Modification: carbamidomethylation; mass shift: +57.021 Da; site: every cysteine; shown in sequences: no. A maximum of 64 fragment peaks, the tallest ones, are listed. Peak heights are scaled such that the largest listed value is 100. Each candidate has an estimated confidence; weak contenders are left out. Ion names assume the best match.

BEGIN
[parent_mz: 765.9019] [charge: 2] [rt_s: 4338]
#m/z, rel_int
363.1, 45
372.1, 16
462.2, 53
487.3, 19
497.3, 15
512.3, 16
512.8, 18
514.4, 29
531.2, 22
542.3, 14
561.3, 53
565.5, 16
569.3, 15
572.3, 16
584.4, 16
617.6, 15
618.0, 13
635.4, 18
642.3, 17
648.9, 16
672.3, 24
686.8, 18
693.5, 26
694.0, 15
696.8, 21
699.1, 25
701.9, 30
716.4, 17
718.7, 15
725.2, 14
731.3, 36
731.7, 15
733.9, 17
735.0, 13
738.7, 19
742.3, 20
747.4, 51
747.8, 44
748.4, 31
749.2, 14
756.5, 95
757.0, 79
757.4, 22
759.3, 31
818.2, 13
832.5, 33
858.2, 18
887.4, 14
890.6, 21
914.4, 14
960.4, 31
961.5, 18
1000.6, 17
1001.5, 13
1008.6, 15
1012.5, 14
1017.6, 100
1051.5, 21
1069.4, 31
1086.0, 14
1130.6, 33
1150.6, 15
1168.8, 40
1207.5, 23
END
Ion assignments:
  363.1 y3+
  462.2 y4+
  497.3 b5-NH3+
  514.4 b5+
  561.3 y5+
  686.8 y13++
  699.1 b7+
  731.3 y7+
  756.5 precursor-H2O++
  832.5 y8+
  960.4 y9+
  961.5 y9+ iso1
  1017.6 y10+
  1051.5 b11-H2O+
  1069.4 b11+
  1130.6 y11+
  1150.6 b12-H2O+
  1168.8 b12+
  1207.5 b13-H2O+
ID: ASNQLGQTGIVVGMR
Reliability: almost certain
Mods: none
Elemental formula: C63H111N21O21S
Error: -6.0 ppm
Backbone bonds with an ion: 9 of 14
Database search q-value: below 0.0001
Source protein: UBC core domain-containing protein (AB1Y20_008763, A0AB34IVH7)
Position in protein: 95-109
Taxon: Prymnesium parvum
Precursor neutral mass: 1529.789 Da

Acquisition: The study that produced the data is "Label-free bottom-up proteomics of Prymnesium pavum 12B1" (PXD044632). The sample comes from Prymnesium parvum. Sample details: strain: 12B1; material: lyophilized cell pellet; extract: tryptic peptides (urea/SDS lysate). The enzyme used for digestion was trypsin. Fragmentation was carried out by CID, with Orbitrap Fusion as the instrument. The fragment scans are low resolution (about ±0.5 m/z).